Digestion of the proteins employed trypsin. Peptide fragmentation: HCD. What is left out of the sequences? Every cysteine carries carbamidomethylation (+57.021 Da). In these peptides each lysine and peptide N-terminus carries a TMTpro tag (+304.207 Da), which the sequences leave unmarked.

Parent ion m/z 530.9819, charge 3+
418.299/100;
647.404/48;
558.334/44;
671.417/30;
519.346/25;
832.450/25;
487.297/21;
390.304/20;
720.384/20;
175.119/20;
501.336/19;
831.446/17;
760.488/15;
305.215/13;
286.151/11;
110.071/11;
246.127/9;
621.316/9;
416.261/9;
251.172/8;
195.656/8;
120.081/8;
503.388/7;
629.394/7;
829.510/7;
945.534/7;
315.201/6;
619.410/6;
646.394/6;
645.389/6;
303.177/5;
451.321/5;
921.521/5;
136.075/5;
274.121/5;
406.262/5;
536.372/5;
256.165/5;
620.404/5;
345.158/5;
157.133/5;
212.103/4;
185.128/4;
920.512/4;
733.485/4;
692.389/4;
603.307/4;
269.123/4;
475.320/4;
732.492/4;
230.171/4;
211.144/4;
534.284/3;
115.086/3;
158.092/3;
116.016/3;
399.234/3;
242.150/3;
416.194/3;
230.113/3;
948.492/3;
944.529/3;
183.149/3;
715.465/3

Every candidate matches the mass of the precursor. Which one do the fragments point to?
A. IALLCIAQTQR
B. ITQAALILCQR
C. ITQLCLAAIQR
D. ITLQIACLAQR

Candidate C. Looking at matched b and y ions, we get 3 for A, 6 for B, 13 for C and 7 for D.

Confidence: 99%
Assigned peaks: 175.119 y1+ | 303.177 y2+ | 416.261 y3+ | 487.297 y4+ | 558.334 y5+ | 671.417 y6+ | 831.446 y7+ | 944.529 y8+ | 418.299 b1+ | 519.346 b2+ | 647.404 b3+ | 760.488 b4+ | 920.512 b5+ | 158.092 y1-NH3+ | 286.151 y2-NH3+ | 399.234 y3-NH3+ | 501.336 b2-H2O+ | 629.394 b3-H2O+ | 390.304 a1+ | 619.410 a3+ | 732.492 a4+ | 157.133 internal-LA-CO | 185.128 internal-LA | 212.103 internal-TQ-H2O | 230.113 internal-TQ | 242.150 internal-QL | 246.127 internal-LC-CO | 256.165 internal-LAA | 274.121 internal-LC | 345.158 internal-CLA | 416.194 internal-CLAA | 305.215 cleaved tag